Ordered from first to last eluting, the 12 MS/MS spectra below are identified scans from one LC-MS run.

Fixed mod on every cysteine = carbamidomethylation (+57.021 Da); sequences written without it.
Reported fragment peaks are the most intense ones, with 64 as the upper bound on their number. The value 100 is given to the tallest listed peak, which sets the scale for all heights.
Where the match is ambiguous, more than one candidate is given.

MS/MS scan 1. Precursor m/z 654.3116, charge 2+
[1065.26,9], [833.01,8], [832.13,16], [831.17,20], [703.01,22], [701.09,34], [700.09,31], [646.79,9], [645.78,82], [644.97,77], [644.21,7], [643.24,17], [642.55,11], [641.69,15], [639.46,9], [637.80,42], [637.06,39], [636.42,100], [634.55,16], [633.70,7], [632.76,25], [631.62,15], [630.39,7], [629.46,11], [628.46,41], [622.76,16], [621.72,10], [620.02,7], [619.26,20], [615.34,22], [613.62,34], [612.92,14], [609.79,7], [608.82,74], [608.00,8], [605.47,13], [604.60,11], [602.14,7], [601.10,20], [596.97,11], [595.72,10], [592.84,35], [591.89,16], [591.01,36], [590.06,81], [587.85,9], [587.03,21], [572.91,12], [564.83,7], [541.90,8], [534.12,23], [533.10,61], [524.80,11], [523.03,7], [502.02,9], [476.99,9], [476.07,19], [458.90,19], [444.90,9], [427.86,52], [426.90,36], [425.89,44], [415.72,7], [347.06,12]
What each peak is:
y3 347.06
y4 476.07
y5 590.06
y6 703.01
y7 831.17
y9 1065.26
y9(2+) 533.10
b5-H2O 587.03
b4-H2O or y4-NH3 458.90
prec-H2O(2+) 644.97
b5-H2O 13C 587.85
y5 13C 591.01
Sequences that fit:
- ELSM[Oxidation]QINEEAK (0.99)
Mass error: +0.9 ppm | Backbone bonds with an ion: 6 of 10

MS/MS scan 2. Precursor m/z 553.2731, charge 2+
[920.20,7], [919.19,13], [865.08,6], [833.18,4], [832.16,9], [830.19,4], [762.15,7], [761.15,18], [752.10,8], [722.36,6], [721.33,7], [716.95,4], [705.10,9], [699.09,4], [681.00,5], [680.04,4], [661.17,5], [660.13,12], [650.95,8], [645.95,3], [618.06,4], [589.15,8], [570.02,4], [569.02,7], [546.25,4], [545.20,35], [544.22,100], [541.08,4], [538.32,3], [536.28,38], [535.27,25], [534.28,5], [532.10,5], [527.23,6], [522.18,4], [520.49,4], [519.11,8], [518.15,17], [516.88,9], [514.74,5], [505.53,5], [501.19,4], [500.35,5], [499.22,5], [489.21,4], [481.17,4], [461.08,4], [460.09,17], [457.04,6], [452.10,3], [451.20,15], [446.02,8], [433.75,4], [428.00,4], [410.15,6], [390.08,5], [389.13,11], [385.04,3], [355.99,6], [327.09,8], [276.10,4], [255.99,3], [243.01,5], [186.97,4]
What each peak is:
y2 276.10
y3 389.13
y4 460.09
y5 589.15
y6 660.13
y7 761.15
y8 832.16
y9 919.19
b2 186.97
b5 446.02
b6 516.88
b9 830.19
y9-H2O(2+) 451.20
b5-H2O 428.00
b8-H2O 699.09
a7 618.06
prec-H2O(2+) 544.22
y4 13C 461.08
y6 13C 661.17
y7 13C 762.15
y8 13C 833.18
y9 13C 920.20
Sequences that fit:
- DASATAEALEK (0.99)
Mass error: +1.6 ppm | Backbone bonds with an ion: 8 of 10

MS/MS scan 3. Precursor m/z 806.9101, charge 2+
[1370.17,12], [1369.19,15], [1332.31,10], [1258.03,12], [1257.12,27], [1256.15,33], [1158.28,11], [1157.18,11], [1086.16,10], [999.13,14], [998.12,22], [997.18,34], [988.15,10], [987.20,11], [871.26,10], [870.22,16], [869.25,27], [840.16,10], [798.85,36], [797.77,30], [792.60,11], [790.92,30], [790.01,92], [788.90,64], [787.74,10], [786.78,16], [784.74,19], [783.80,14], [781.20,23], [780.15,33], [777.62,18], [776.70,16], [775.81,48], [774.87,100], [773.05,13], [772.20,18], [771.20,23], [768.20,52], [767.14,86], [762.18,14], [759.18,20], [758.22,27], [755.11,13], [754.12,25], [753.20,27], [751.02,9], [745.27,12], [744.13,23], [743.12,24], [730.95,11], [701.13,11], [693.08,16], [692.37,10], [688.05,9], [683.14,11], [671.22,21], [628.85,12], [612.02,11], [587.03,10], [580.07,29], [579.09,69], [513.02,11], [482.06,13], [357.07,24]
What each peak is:
y4 482.06
y7 840.16
y8 987.20
y10(2+) 579.09
y11(2+) 628.85
b3 357.07
prec-H2O(2+) 797.77
prec-NH3(2+) 798.85
Sequences that fit:
- NLEVAVM[Oxidation]TQEHGLR (0.90)
Mass error: +1.1 ppm | Backbone bonds with an ion: 5 of 13

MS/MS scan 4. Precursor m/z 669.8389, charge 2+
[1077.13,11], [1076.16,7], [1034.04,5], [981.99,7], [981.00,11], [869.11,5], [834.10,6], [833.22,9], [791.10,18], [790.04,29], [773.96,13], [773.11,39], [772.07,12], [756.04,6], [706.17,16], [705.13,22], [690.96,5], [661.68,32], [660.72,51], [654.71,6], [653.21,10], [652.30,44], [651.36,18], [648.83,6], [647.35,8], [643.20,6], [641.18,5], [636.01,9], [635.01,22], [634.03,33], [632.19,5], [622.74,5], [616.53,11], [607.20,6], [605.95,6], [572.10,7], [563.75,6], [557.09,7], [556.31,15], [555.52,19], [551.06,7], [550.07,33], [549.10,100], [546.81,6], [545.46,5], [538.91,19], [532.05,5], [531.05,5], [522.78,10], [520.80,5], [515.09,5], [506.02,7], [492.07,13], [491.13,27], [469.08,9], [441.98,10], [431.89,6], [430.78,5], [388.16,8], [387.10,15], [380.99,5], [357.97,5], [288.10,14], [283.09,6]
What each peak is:
y3 380.99
y5 549.10
y7 705.13
y8 833.22
y10(2+) 538.91
b4 506.02
b5 634.03
b6 690.96
b7 790.04
y5-H2O 531.05
y5-NH3 532.05
b7-H2O 772.07
b7-NH3 773.11
b8-H2O 869.11
a5 605.95
prec-H2O(2+) 660.72
y5 13C 550.07
b7-NH3 13C 773.96
b7 13C 791.10
y8 13C 834.10
Sequences that fit:
- VYNEQGVPASFK (0.99)
Mass error: +1.3 ppm | Backbone bonds with an ion: 6 of 11

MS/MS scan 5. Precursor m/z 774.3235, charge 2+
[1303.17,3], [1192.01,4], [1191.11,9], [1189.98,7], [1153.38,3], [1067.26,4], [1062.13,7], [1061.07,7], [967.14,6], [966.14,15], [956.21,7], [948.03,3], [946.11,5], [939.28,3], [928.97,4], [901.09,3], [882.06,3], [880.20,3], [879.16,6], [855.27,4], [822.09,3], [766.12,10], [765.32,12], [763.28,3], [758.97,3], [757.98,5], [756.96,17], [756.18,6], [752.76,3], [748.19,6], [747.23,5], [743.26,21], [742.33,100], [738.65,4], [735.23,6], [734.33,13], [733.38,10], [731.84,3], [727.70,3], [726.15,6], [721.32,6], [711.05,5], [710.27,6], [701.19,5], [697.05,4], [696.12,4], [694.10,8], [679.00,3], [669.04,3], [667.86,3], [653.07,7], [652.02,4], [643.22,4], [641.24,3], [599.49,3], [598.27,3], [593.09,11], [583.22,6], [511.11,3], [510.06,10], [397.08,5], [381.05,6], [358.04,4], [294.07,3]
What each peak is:
y2 294.07
y3 381.05
y4 510.06
y5 696.12
y7 946.11
y8 1061.07
b3 358.04
y5-NH3 679.00
prec-H2O(2+) 765.32
y4 13C 511.11
Sequences that fit:
- M[Oxidation]PLEDSYWESM[Oxidation]K (0.85)
- none of these (0.15)
Mass error: +0.3 ppm | Backbone bonds with an ion: 7 of 11

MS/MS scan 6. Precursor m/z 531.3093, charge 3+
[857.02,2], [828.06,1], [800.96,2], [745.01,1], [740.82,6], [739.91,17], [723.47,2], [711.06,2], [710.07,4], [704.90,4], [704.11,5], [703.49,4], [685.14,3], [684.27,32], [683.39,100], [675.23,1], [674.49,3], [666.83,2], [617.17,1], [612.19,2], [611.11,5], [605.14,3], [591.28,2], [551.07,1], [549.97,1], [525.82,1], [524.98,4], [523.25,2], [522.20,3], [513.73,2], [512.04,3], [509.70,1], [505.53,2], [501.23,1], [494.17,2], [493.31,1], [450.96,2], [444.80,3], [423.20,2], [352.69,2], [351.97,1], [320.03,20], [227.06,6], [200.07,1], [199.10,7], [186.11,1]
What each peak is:
y5 605.14
y6 704.11
y6(2+) 352.69
y12(2+) 683.39
y13(2+) 739.91
b2 227.06
b6(2+) 320.03
b8(2+) 444.80
b13(2+) 723.47
a2 199.10
Sequences that fit:
- IIGKPESYVM[Oxidation]VVLK (0.99)
Mass error: +0.4 ppm | Backbone bonds with an ion: 6 of 13

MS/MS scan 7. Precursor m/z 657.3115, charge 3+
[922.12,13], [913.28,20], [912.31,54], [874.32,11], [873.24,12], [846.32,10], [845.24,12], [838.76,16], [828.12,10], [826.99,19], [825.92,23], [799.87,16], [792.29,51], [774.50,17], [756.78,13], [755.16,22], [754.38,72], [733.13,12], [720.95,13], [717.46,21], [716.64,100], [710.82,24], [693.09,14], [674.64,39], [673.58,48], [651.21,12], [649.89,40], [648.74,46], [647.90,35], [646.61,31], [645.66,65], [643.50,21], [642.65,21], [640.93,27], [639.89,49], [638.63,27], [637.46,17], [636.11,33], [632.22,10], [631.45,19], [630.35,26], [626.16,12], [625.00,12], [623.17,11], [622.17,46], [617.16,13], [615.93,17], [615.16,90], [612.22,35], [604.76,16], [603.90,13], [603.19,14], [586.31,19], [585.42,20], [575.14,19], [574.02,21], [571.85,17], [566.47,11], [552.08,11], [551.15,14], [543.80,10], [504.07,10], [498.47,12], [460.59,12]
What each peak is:
y4 551.15
y5 622.17
y16(2+) or b16(2+) 912.31
y5 13C 623.17
Sequences that fit:
- M[Oxidation]EDLSSQLQTQAAEQFK (0.90)
Mass error: +1.4 ppm | Backbone bonds with an ion: 2 of 16

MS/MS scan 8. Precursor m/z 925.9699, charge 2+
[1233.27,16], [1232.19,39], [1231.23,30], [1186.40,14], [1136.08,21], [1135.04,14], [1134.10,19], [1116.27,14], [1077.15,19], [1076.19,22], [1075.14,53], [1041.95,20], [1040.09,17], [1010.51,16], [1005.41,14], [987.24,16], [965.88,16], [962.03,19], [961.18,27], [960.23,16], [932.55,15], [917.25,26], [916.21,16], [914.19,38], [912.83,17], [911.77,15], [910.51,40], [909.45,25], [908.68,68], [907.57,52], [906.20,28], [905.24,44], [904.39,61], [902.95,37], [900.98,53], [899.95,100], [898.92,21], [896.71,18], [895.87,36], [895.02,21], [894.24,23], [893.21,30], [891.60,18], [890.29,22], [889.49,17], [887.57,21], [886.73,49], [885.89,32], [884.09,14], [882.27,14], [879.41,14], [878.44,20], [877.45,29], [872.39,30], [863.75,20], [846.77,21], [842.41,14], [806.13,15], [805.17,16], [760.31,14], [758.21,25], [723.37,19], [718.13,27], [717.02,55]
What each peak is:
y6 717.02
y8 960.23
y9 1075.14
y11 1231.23
b10 1134.10
b7-H2O 758.21
b9-H2O 987.24
b10-H2O 1116.27
y6 13C 718.13
y9 13C 1076.19
b10 13C 1135.04
Sequences that fit:
- EYLTLGVDNEPLFQGR (0.90)
Mass error: +2.3 ppm | Backbone bonds with an ion: 4 of 15

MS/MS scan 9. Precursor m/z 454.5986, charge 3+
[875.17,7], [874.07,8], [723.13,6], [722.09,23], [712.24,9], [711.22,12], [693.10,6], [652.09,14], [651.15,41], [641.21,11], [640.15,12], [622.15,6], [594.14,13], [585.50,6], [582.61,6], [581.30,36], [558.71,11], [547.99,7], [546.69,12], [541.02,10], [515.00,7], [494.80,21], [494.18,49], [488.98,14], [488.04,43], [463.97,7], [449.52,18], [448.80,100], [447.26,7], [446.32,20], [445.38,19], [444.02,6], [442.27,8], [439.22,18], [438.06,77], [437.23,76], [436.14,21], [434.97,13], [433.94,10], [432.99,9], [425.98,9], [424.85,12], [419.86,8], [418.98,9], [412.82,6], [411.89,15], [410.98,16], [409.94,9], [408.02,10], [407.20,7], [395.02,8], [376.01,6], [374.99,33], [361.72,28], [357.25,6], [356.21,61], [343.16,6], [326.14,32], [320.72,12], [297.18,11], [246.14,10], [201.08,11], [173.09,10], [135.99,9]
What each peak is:
y2 246.14
y3 374.99
y4 488.04
y5 651.15
y5(2+) 326.14
y6 722.09
y6(2+) 361.72
y7(2+) 410.98
y11(2+) 581.30
b2 201.08
b6 541.02
b7 640.15
b7(2+) 320.72
b8 711.22
b8(2+) 356.21
b9(2+) 438.06
b10(2+) 494.18
b11(2+) 558.71
b12(2+) 594.14
a2 173.09
prec-H2O(3+) 448.80
Y immonium 135.99
y3 13C 376.01
y4 13C 488.98
y5 13C 652.09
y6 13C 723.13
Sequences that fit:
- TVGGLIVAYLEAR (0.99)
Mass error: +1.8 ppm | Backbone bonds with an ion: 8 of 12

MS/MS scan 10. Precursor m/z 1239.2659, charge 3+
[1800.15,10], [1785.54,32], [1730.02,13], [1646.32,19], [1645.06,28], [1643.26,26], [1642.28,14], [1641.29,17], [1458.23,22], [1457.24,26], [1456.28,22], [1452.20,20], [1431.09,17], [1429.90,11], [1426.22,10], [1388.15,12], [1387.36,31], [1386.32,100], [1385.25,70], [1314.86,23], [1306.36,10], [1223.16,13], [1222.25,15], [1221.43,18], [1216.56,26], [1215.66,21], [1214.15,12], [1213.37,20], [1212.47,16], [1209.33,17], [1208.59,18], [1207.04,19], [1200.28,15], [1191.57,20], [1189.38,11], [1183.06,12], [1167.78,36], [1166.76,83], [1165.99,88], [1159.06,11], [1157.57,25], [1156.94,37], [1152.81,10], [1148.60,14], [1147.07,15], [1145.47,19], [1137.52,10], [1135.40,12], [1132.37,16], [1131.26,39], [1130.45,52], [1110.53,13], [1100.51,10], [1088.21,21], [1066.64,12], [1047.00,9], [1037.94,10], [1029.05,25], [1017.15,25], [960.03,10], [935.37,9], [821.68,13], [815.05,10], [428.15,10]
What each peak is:
y4 428.15
y7 815.05
y10 1159.06
y12 1385.25
y13 1456.28
y15 1641.29
b18(2+) 1037.94
b19(2+) 1066.64
b20(2+) 1130.45
b21(2+) 1165.99
b24(2+) 1314.86
b29(2+) 1645.06
b32(2+) 1785.54
y9 or y19(2+) 1088.21
y31(3+) or b21-H2O(2+) 1156.94
y15 13C 1642.28
Sequences that fit:
- VM[Oxidation]TILDVLSNHSVDEEYLGQAPEASWEEEPAIK (0.90)
Mass error: +4.0 ppm | Backbone bonds with an ion: 9 of 32

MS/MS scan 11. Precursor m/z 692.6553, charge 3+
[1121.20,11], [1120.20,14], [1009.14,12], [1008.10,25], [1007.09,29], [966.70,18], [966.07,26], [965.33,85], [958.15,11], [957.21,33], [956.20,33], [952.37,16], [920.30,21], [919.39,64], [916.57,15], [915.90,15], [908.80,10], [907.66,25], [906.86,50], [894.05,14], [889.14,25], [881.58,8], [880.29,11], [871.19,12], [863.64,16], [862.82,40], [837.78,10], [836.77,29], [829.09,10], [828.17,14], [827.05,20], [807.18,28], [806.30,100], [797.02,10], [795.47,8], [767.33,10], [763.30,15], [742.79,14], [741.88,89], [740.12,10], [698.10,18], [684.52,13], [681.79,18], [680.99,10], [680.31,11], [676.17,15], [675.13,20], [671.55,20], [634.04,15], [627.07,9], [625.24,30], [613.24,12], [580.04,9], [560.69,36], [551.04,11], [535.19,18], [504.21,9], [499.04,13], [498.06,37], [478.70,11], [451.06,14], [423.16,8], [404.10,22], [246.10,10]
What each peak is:
y2 246.10
y4 404.10
y5 551.04
y6 698.10
y7 827.05
y8 956.20
y8(2+) 478.70
y9(2+) 535.19
y13(2+) 795.47
y16(2+) 952.37
b8 894.05
b9 1007.09
b9(2+) 504.21
b10 1120.20
b10(2+) 560.69
b11(2+) 625.24
b13(2+) 763.30
b14(2+) 836.77
b15(2+) 880.29
b16(2+) 915.90
b17(2+) 965.33
b16-H2O(2+) 906.86
y7 13C 828.17
b10 13C 1121.20
Sequences that fit:
- ATGQEYDELLEEFM[Oxidation]SAVK (0.90)
Mass error: +1.7 ppm | Backbone bonds with an ion: 12 of 17

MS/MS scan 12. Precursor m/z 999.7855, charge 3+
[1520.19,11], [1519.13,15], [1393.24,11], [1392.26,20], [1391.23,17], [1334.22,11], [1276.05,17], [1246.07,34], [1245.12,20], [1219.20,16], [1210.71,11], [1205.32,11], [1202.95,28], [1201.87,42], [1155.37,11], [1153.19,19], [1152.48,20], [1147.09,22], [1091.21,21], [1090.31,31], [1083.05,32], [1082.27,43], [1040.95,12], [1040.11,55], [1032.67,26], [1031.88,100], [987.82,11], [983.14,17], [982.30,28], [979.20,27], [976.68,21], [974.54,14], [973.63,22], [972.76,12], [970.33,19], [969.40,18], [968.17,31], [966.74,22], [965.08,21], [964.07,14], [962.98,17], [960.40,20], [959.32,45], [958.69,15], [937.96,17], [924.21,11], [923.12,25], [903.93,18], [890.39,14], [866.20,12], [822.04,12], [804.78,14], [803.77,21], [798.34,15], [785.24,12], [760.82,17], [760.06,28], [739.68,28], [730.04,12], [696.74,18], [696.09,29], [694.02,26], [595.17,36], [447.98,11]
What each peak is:
y5 595.17
y15(2+) 890.39
y24(2+) 1392.26
b7 785.24
b14(2+) 803.77
b20(2+) 1152.48
b21(2+) 1201.87
b22(2+) 1276.05
Sequences that fit:
- LTEGPWTDTM[Oxidation]ANWSPDGEWIVFASDR (0.90)
Mass error: +2.0 ppm | Backbone bonds with an ion: 7 of 25

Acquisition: Protease used: trypsin. Ions fragmented via CID. Fragment masses are of low resolution, good to about 0.5 m/z.